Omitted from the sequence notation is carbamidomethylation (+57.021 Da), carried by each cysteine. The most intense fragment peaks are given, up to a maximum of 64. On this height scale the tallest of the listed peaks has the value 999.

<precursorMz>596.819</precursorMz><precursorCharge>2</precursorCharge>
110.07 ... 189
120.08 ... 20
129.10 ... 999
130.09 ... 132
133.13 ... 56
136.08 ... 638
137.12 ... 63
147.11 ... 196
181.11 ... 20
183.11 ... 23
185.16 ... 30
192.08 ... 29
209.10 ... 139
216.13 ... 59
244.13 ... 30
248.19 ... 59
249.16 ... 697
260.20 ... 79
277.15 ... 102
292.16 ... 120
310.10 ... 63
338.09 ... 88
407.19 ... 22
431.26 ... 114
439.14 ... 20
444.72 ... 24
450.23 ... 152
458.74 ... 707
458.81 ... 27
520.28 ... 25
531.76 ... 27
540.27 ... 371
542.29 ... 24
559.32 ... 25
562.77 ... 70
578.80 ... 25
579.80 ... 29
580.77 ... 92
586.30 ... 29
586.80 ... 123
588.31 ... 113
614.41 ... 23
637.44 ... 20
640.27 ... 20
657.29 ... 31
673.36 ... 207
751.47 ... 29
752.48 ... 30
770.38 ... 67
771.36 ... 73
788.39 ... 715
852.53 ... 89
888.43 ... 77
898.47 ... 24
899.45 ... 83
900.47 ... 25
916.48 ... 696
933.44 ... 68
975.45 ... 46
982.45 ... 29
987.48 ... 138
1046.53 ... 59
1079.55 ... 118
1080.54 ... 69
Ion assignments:
129.10  y1-H2O+
130.09  y1-NH3+
136.08  imm(Y)
147.11  y1+
216.13  internal-KD-CO
244.13  internal-KD
249.16  a2+
260.20  y2+
277.15  b2+
292.16  internal-YK
407.19  internal-YKD
431.26  y4+
450.23  y8-NH3++
458.74  y8++
520.28  b4+
531.76  y9-NH3++
540.27  y9++
542.29  y5-NH3+
559.32  y5+
588.31  p-NH3++
673.36  y6+
770.38  y7-H2O+
771.36  y7-NH3+
788.39  y7+
898.47  y8-H2O+
899.45  y8-NH3+
916.48  y8+
933.44  b8+
1046.53  b9+
1079.55  y9+
Ranked matches: {"LYKDNQGNLK": "99%"}
Modified residues: none
Formula: C52H85N15O17
Calculated monoisotopic mass: 1191.6248 Da
Intensity explained: 79%
Source protein: 17S U2 SnRNP complex component HTATSF1 (HTATSF1, O43719)
Protein positions: 172-181
Neutral mass: 1191.623 Da
Residues whose order the peaks leave open: G7-N8

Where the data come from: The sample is from Homo sapiens. Sample details: extract: whole proteome; method: triplex SILAC (light/medium/heavy), basic reversed-phase fractionation, Q Exactive; silac mix: light lenalidomide 1 uM, medium lenalidomide 10 uM, heavy DMSO; fraction: 15. For digestion, trypsin was used. Acquired with HCD fragmentation.